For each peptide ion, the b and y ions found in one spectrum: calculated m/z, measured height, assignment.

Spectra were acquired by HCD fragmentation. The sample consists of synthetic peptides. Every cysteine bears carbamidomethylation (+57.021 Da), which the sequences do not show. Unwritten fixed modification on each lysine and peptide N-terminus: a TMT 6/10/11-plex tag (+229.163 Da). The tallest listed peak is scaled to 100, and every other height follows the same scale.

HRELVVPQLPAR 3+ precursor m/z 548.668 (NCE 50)
172.108 : 2 = y3(2+) | 175.119 : 100 = y1 | 184.118 : 5 = b1(2+) | 246.156 : 6 = y2 | 262.169 : 22 = b2(2+)
326.690 : 58 = b3(2+) | 341.206 : 1 = y6(2+) | 343.209 : 40 = y3 | 367.229 : 22 = b1 | 383.232 : 36 = b4(2+)
432.766 : 40 = b5(2+) | 440.274 : 3 = y8(2+) | 456.293 : 20 = y4 | 482.301 : 22 = b6(2+) | 523.330 : 8 = b2
530.827 : 6 = b7(2+) | 584.352 : 16 = y5 | 594.856 : 3 = b8(2+) | 652.373 : 13 = b3 | 681.404 : 50 = y6
765.457 : 16 = b4 | 780.473 : 11 = y7 | 864.525 : 17 = b5 | 879.541 : 5 = y8 | 963.594 : 8 = b6
992.625 : 3 = y9 | 1121.668 : 4 = y10 | 1188.705 : 1 = b8

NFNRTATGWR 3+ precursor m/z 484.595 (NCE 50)
175.119 : 100 = y1 | 344.213 : 91 = b1 | 361.198 : 6 = y2 | 381.216 : 6 = b4(2+) | 418.220 : 21 = y3
431.740 : 3 = b5(2+) | 491.282 : 29 = b2 | 517.783 : 1 = b7(2+) | 519.267 : 20 = y4 | 590.305 : 22 = y5
605.324 : 22 = b3 | 691.352 : 17 = y6

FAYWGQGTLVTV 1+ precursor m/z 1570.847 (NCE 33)
377.239 : 36 = b1 | 448.276 : 59 = b2 | 611.339 : 100 = b3 | 797.418 : 53 = b4 | 854.440 : 34 = b5
982.498 : 40 = b6 | 1039.520 : 24 = b7 | 1140.568 : 49 = b8 | 1253.652 : 39 = b9 | 1352.720 : 29 = b10
1453.768 : 8 = b11

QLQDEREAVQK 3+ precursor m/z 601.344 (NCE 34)
358.229 : 3 = b1 | 376.276 : 3 = y1 | 471.313 : 2 = b2 | 480.295 : 8 = y6(2+) | 500.275 : 3 = b6(2+)
504.334 : 6 = y2 | 544.817 : 100 = y7(2+) | 564.796 : 2 = b7(2+) | 599.371 : 3 = b3 | 603.403 : 3 = y3
649.849 : 1 = b9(2+) | 666.359 : 2 = y9(2+) | 674.440 : 2 = y4 | 713.878 : 1 = b10(2+) | 714.398 : 40 = b4
722.901 : 6 = y10(2+) | 803.482 : 2 = y5 | 843.441 : 2 = b5

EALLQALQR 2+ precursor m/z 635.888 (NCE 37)
175.119 : 64 = y1 | 303.178 : 9 = y2 | 359.213 : 50 = b1 | 416.262 : 8 = y3 | 430.250 : 49 = b2
487.299 : 14 = y4 | 543.334 : 100 = b3 | 615.357 : 20 = y5 | 656.418 : 84 = b4 | 728.441 : 24 = y6
784.477 : 70 = b5 | 841.525 : 22 = y7 | 855.514 : 73 = b6 | 912.562 : 58 = y8 | 968.598 : 24 = b7
1096.656 : 15 = b8